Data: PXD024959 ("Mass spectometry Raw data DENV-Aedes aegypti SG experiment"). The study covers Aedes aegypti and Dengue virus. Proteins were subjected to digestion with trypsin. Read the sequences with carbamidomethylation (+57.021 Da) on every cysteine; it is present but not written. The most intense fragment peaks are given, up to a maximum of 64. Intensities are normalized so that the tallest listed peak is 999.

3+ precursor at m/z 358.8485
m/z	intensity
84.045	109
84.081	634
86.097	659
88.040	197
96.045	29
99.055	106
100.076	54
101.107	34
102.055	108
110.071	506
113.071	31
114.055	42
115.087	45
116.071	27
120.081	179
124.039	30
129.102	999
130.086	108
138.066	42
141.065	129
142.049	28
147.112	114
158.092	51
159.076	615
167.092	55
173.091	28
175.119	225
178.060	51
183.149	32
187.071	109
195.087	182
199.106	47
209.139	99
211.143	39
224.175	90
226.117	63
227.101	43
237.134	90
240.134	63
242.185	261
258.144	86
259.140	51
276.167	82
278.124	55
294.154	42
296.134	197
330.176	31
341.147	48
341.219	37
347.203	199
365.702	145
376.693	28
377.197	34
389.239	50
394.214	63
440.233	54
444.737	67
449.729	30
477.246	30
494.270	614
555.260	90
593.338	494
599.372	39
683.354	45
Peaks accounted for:
mz,ion
88.04,a1
110.07,H immonium
120.08,F immonium
158.09,y1-NH3
159.08,a2
167.09,int. GH-CO
173.09,int. AT
175.12,y1
187.07,b2
195.09,int. GH
209.14,int. HV-CO
237.13,int. HV
259.14,y2-NH3
276.17,y2
278.12,int. TGH-H2O
294.15,int. GHV
296.13,int. TGH
330.18,y3-NH3
347.20,y3
365.70,y6++
394.21,y7++
444.74,y8++
477.25,y4-NH3
494.27,y4
593.34,y5
Match: DATGHVFATR
Posterior probability: 99%
Modifications: none; Molecular formula: C46H71N15O15; Mass error: -1.6 ppm; Bonds covered: 8 of 9; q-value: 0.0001; Observed mass: 1073.524 Da; Order not shown by the fragments: D1-A2